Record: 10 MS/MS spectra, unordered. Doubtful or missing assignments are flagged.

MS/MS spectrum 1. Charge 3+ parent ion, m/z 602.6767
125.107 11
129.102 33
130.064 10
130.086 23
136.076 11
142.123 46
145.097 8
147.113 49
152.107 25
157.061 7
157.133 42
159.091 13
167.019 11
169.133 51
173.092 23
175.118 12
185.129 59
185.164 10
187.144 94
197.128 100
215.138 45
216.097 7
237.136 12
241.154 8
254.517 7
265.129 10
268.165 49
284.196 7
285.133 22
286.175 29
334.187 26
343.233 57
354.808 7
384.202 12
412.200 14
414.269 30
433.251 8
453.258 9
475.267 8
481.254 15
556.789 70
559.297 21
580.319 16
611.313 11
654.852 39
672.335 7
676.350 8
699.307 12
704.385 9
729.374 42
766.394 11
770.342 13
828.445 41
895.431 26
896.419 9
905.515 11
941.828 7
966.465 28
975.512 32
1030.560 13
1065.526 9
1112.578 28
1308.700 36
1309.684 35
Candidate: LTAIVPVHFVGED[Methyl]APVK
Reliability: possible, 50%
Alternative assignments: LTAIVPVHFVGE[Methyl]DAPVK [unlikely, 35%]
Too few site-determining ions to place the modification firmly.
Neutral mass: 1805.008 Da
Annotation for the leading candidate:
129.102  y1-18
130.086  y1-17
145.097  internal TA-28
147.113  y1
157.133  internal AI-28
173.092  internal TA
185.129  internal AI
187.144  a2
197.128  b2-18
215.138  b2
237.136  internal VH
268.165  b3-18
284.196  internal AIV
285.133  internal HF
286.175  b3
334.187  internal PVH
343.233  y3
384.202  internal VHF
414.269  y4
481.254  internal PVHF
556.789  y10^2
580.319  internal PVHFV
654.852  y12^2
704.385  y13^2
729.374  y7
828.445  y8
975.512  y9
1112.578  y10
1308.700  y12

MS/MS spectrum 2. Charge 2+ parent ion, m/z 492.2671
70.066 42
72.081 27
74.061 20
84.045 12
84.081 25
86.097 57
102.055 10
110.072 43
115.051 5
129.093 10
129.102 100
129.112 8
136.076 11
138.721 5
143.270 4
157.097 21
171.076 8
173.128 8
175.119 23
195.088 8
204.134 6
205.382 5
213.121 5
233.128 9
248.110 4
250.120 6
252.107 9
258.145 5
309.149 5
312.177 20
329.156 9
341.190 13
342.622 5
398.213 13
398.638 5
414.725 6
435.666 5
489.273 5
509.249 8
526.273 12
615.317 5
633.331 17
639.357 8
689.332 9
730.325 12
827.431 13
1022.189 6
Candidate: GVTSLQGHGK
Reliability: likely, 75%
Alternative assignments: GVTSIQGHGK [unlikely, 20%]
I/L variants: identical fragment masses.
Neutral mass: 982.520 Da
Annotation for the leading candidate:
72.081  imm V
74.061  imm T
84.045  imm Q-17
84.081  imm K-17
86.097  imm L/I
110.072  imm H
129.102  a2
157.097  b2
195.088  internal GH
204.134  y2
252.107  internal GHG
258.145  b3
341.190  y3
398.213  y4
509.249  y5-17
526.273  y5
639.357  y6
827.431  y8

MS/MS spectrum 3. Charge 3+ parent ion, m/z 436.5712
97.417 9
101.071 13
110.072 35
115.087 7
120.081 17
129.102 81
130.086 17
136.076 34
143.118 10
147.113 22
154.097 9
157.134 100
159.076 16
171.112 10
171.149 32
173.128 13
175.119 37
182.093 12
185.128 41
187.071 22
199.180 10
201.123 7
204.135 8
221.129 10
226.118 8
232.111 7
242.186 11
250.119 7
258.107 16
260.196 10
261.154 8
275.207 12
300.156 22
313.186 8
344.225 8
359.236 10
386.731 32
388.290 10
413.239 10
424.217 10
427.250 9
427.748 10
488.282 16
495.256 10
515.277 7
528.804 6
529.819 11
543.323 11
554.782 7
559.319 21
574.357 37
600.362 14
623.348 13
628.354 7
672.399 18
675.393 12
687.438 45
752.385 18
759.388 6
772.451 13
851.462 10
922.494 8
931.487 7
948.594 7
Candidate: VVDAAVEKAYGGK as its M+1 isotope
Reliability: confident, 99%
Elemental formula: C58H95N15O19
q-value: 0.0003
Neutral mass: 1306.692 Da (M+1 peak)
Annotation:
129.102  y1-18
130.086  y1-17
136.076  imm Y
147.113  y1
171.149  a2
204.135  y2
261.154  y3
424.217  y4
495.256  y5
554.782  y11^2
623.348  y6
752.385  y7
851.462  y8
922.494  y9

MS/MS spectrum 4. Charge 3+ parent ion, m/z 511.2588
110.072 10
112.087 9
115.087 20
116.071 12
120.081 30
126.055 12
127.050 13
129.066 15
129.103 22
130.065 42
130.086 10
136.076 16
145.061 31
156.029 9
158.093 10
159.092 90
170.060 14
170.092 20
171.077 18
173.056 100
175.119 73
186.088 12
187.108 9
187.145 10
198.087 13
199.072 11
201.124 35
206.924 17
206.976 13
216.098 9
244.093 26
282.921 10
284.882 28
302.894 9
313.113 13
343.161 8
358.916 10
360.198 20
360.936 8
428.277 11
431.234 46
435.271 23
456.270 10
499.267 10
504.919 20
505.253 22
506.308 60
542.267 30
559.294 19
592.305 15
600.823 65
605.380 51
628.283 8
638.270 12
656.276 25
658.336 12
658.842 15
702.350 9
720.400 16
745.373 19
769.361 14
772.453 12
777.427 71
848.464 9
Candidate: QSDWRLWQAGQR as its M+1 isotope
Reliability: confident, 99%
Elemental formula: C67H99N23O19
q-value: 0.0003
Neutral mass: 1530.755 Da (M+1 peak)
Annotation:
112.087  imm R-17
158.093  y1-17
159.092  imm W
175.119  y1
198.087  b2-18
199.072  b2-17
216.098  b2
313.113  b3-18
360.198  y3
431.234  y4
456.270  internal WRL
499.267  y8-17^2
504.919  p-18^3
505.253  p-17^3
542.267  y5-17
559.294  y5
592.305  y9-17^2
600.823  y9^2
656.276  b5-17
658.336  y10^2
658.842  y10^2+i
745.373  y6
769.361  b6-17

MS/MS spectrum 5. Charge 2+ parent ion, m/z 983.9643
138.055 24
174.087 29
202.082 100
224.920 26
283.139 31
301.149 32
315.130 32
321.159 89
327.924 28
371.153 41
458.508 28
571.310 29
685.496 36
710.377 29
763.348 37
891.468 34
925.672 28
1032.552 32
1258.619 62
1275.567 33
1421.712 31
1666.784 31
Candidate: NSVSGTYGYFKEEALC[Propionamide]K
Reliability: possible, 40%
Alternative assignments: anything else [possible, 60%]
Neutral mass: 1965.914 Da
Annotation:
174.087  a2
202.082  b2
283.139  b3-18
301.149  b3
321.159  y2
371.153  b4-17
891.468  y7
1258.619  y10
1666.784  y14

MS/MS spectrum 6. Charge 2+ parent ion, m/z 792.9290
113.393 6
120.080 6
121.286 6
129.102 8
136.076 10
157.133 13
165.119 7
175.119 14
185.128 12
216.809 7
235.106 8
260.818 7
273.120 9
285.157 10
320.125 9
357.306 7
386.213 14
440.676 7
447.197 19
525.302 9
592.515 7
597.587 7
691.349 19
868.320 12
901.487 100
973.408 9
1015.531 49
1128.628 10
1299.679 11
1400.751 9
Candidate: ALTNGLNPLGGIW[Dioxidation]AR
Reliability: probable, 85%
Alternative assignments: anything else [unlikely, 15%]
Elemental formula: C70H113N21O21
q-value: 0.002
Neutral mass: 1583.843 Da
Annotation:
157.133  a2
175.119  y1
185.128  b2
273.120  internal TNG
285.157  internal NGL
447.197  y3-17
691.349  y6
901.487  y8
1015.531  y9
1128.628  y10
1299.679  y12

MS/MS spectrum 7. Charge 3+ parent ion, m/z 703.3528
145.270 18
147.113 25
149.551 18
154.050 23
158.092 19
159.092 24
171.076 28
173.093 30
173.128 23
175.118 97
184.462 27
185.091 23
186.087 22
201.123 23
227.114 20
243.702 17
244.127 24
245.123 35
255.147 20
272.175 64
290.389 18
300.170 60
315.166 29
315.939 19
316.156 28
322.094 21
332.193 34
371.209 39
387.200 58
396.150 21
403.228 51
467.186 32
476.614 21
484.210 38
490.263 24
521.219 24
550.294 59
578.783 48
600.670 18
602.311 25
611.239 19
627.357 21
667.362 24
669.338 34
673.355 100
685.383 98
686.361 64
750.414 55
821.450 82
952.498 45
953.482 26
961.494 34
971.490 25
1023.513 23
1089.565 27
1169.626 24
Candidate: KESAAPAPSNNAM[Oxidation]ASLFANAK as its M+2 isotope
Reliability: possible, 50%
Alternative assignments: KESAAPAP[Oxidation]SNNAMASLFANAK as its M+2 isotope [unlikely, 20%]; KESAAP[Oxidation]APSNNAMASLFANAK as its M+2 isotope [unlikely, 20%]
Too few site-determining ions to place the modification firmly.
Neutral mass: 2107.037 Da (M+2 peak)
Annotation for the leading candidate:
147.113  y1
173.093  b3^2
201.123  y2-17
244.127  b5^2
315.166  y3-17
332.193  y3
403.228  y4
550.294  y5
750.414  y7
821.450  y8
953.482  b10
1089.565  y11-64

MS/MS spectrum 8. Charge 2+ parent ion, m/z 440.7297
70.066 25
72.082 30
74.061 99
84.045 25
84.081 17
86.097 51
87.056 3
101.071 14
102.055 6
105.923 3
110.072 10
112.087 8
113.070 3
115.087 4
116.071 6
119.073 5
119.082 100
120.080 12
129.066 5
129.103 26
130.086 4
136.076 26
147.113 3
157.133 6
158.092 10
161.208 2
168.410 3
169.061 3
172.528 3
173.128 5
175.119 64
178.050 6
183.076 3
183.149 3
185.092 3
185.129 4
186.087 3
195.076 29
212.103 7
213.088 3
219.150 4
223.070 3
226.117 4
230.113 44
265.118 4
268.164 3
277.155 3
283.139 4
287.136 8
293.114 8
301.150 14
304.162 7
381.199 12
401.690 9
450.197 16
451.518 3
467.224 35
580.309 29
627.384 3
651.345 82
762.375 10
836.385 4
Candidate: no confident match
Neutral mass: 879.445 Da

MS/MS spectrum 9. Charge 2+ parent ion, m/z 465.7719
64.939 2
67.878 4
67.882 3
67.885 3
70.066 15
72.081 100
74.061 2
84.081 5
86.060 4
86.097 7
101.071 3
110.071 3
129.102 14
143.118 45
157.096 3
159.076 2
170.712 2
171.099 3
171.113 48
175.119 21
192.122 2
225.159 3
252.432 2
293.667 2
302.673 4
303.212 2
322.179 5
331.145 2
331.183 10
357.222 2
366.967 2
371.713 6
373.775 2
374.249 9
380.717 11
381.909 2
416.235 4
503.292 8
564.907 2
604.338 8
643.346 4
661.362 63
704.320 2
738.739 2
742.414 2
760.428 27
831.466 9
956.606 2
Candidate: VAVGTEAKR
Reliability: confident, 99%
Elemental formula: C39H71N13O13
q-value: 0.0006
Neutral mass: 929.529 Da
Annotation:
72.081  imm V
74.061  imm T
84.081  imm K-17
129.102  internal VG-28
143.118  a2
157.096  internal VG
159.076  internal GT
171.113  b2
175.119  y1
293.667  y5-18^2
302.673  y5^2
303.212  y2
322.179  y6-18^2
331.183  y6^2
357.222  y3-17
371.713  y7-18^2
374.249  y3
380.717  y7^2
416.235  y8^2
503.292  y4
604.338  y5
643.346  y6-18
661.362  y6
742.414  y7-18
760.428  y7
831.466  y8

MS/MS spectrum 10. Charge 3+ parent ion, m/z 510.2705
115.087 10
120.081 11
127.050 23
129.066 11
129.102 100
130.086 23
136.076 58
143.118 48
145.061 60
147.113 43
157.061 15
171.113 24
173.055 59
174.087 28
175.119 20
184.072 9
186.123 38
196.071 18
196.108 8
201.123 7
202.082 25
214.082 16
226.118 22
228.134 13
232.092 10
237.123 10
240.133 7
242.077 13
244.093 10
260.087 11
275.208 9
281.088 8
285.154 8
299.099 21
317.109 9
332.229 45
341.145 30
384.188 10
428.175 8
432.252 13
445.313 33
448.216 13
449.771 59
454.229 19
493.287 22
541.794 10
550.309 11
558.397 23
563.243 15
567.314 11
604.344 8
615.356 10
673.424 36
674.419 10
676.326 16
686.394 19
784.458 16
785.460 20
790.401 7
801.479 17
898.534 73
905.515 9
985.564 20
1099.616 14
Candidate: N[Deamidated]GSGINSPQDLIGKK
Reliability: confident, 98%
Elemental formula: C64H109N19O24
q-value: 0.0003
Neutral mass: 1527.790 Da
Annotation:
129.102  y1-18
130.086  y1-17
143.118  internal GI-28
145.061  a2
147.113  y1
171.113  internal GI
173.055  b2
174.087  internal NS-28
184.072  internal NS-18
186.123  internal GK
202.082  internal NS
226.118  internal PQ
228.134  internal IN
232.092  a3
242.077  b3-18
244.093  internal QD
260.087  b3
275.208  y2
285.154  internal GIN
299.099  b4-18
317.109  b4
332.229  y3
341.145  internal PQD
428.175  internal SPQD
445.313  y4
449.771  y8^2
454.229  internal PQDL
493.287  y9^2
541.794  y10-17^2
550.309  y10^2
558.397  y5
567.314  internal PQDLI
673.424  y6
784.458  y7-17
801.479  y7
898.534  y8
985.564  y9
1099.616  y10

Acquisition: The sample was digested using trypsin. Data were collected with HCD fragmentation on Q Exactive.